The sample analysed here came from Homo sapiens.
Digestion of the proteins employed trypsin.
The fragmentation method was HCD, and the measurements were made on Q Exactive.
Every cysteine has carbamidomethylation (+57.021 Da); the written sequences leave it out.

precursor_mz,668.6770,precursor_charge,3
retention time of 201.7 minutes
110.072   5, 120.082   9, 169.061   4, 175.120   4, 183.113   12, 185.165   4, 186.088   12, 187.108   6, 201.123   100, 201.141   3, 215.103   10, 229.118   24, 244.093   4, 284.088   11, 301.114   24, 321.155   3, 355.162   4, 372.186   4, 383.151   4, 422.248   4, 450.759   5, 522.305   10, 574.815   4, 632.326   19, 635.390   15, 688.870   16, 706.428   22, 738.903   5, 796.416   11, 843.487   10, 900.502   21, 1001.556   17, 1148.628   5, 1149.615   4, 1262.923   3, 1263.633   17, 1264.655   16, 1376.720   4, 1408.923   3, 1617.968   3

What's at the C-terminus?
Arginine, written R.

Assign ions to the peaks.
110.072 = imm H, 120.082 = imm F, 175.120 = y1+, 186.088 = int. GQ, 187.108 = int. DV-CO, 201.123 = a2+, 215.103 = int. DV, 229.118 = b2+, 244.093 = int. QD, 301.114 = int. GQD, 321.155 = y2-NH3+, 422.248 = y7++, 450.759 = y8++, 522.305 = y4+, 574.815 = y10++, 632.326 = y11++, 635.390 = y5+, 688.870 = y12++, 706.428 = y6+, 843.487 = y7+, 900.502 = y8+, 1001.556 = y9+, 1148.628 = y10+, 1263.633 = y11+, 1376.720 = y12+

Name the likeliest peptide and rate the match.
DLGQDVIDFTGHALALYR (0.99)

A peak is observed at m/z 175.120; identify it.
m/z 175.120 is assigned as y1+, that is, the last residue (R), charge 1+.

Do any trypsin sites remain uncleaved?
There are none.

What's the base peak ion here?
m/z 201.123 is due to a2+, that is, the first 2 residues (DL), charge 1+, minus CO.